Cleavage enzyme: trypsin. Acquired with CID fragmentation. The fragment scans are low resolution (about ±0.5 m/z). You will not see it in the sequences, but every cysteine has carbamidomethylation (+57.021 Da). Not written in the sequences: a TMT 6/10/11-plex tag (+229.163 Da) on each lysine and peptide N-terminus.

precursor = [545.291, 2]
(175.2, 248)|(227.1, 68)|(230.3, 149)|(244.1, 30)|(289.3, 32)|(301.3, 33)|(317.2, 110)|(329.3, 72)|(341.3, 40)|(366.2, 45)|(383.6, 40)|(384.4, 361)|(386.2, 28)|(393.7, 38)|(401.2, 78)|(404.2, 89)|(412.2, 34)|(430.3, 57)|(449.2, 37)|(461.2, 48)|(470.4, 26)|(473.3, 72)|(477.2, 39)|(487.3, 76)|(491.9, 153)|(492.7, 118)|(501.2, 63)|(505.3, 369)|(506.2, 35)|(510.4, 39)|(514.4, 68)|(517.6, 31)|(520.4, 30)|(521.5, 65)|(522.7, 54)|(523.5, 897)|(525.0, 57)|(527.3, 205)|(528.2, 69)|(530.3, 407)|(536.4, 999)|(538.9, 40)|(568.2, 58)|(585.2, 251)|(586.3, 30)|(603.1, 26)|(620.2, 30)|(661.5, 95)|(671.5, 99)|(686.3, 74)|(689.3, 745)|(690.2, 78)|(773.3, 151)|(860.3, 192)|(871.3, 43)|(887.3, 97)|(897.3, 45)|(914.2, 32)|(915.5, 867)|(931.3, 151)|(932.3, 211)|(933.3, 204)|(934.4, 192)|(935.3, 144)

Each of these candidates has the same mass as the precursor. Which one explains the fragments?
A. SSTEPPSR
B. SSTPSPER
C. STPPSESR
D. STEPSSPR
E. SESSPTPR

Answer B: SSTPSPER.

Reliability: 99%
Peak identities:
mz,ion
175.2,y1
289.3,a1
317.2,b1
386.2,b2-H2O
401.2,y3
404.2,b2
477.2,a3
487.3,b3-H2O
505.3,b3
506.2,b3 isotope
536.4,prec-H2O++
568.2,y5-NH3
585.2,y5
586.3,y5 isotope
686.3,y6
689.3,b5
690.2,b5 isotope
773.3,y7
915.5,b7